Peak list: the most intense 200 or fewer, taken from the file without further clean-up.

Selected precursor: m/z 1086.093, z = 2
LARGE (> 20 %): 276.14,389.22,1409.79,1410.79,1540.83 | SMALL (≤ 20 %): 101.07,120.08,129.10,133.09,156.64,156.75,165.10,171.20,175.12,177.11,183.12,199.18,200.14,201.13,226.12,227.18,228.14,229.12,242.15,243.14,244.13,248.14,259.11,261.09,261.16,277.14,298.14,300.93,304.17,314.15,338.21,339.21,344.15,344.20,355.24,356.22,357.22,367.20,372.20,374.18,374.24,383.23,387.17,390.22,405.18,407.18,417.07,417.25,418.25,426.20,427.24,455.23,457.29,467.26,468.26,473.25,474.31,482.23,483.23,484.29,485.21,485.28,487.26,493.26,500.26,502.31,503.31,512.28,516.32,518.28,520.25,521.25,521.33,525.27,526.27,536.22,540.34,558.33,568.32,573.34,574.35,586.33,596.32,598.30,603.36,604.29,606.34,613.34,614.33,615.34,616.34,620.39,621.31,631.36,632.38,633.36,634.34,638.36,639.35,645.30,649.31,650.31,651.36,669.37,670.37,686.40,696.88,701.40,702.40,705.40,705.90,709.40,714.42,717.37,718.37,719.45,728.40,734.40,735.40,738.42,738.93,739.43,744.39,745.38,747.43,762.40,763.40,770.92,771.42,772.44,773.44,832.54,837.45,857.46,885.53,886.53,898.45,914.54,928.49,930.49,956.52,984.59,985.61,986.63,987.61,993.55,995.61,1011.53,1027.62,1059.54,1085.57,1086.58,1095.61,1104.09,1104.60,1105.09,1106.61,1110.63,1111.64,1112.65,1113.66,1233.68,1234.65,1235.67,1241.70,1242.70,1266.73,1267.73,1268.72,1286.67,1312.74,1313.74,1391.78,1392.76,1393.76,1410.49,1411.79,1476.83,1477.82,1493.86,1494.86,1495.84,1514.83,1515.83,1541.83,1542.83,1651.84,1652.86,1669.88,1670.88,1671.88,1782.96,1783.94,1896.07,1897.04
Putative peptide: FQLLEMPAEQVIAQGVIER
ID confidence: very strong
Mods: none; Formula: C97H159N25O29S; Calculated monoisotopic mass: 2170.1456 Da; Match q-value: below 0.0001; Observed mass: 2170.171 Da; Order not shown by the fragments: F1-Q2
Marked peaks: 1409.79 is y13+, 1410.79 is y13+ M+1, 276.14 is b2+, 389.22 is b3+, 1540.83 is y14+, 772.44 is y7+, 1669.88 is y15+, 885.53 is y8+, 631.36 is b5+, 1541.83 is y14+ M+1, 573.34 is y5+, 120.08 is F immonium, 356.22 is int. LLE, 762.40 is b6+, 1112.65 is y10+, 1670.88 is y15+ M+1, 701.40 is y6+, 502.31 is b4+, 417.25 is y3+, 984.59 is y9+, 705.40 is y13++, 227.18 is int. LL, 1411.79 is y13+ M+2, 1241.70 is y11+, 1312.74 is y12+, 1782.96 is y16+, 243.14 is int. LE, 259.11 is b2-NH3+, 304.17 is y2+, 175.12 is y1+, 390.22 is b3+ M+1, 705.90 is y13++ M+1, 770.92 is y14++, 773.44 is y7+ M+1, 487.26 is int. LLEM, 277.14 is b2+ M+1, 525.27 is int. PAEQV, 355.24 is int. QLL, 199.18 is int. LL-CO, 374.18 is int. LEM, 200.14 is int. QV-CO, 886.53 is y8+ M+1, 603.36 is a5+, 1113.66 is y10+ M+1, 426.20 is int. PAEQ, 734.40 is a6+, 474.31 is a4+, 771.42 is y14++ M+1, 484.29 is y9-NH3++, 242.15 is int. QL, 1392.76 is y13-NH3+, 613.34 is b5-H2O+, 1313.74 is y12+ M+1, 638.36 is int. PAEQVI, 763.40 is b6+ M+1, 574.35 is y5+ M+1, 338.21 is int. LLE-H2O, 503.31 is b4+ M+1, 101.07 is Q immonium, 1542.83 is y14+ M+2, 1242.70 is y11+ M+1, 372.20 is b3-NH3+, 298.14 is int. PAE, 228.14 is int. QV, 744.39 is b6-H2O+, 1393.76 is y13-NH3+ M+1, 357.22 is int. LLE M+1, 696.88 is y13-NH3++, 1671.88 is y15+ M+2, 516.32 is y4+, 1286.67 is b11+, 248.14 is a2+, 261.09 is int. EM, 1391.78 is y13-H2O+, 702.40 is y6+ M+1, 930.49 is b8+, 418.25 is y3+ M+1, 735.40 is a6+ M+1, 1059.54 is b9+
Looks chimeric with: DLDLTVSDGEVLSIVGPSGIGK, charge 2, m/z 1086.09; its peaks: 229.12 is b2+, 344.15 is b3+, 374.24 is y4+, 558.33 is y6+, 714.42 is y8+, 914.54 is y10+, 1027.62 is y11+, 1514.83 is y16+

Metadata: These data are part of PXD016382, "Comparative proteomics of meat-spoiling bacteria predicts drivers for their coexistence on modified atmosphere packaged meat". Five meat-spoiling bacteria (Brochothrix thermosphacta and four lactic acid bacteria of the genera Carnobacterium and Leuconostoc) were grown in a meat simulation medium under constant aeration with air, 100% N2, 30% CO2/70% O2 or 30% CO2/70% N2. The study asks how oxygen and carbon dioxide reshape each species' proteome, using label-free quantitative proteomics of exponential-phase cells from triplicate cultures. Sample details: material: bacterial cells; medium: meat simulation medium; time: exponential growth phase. Peptides were produced with trypsin as the protease. Acquisition: HCD on Q Exactive HF-X.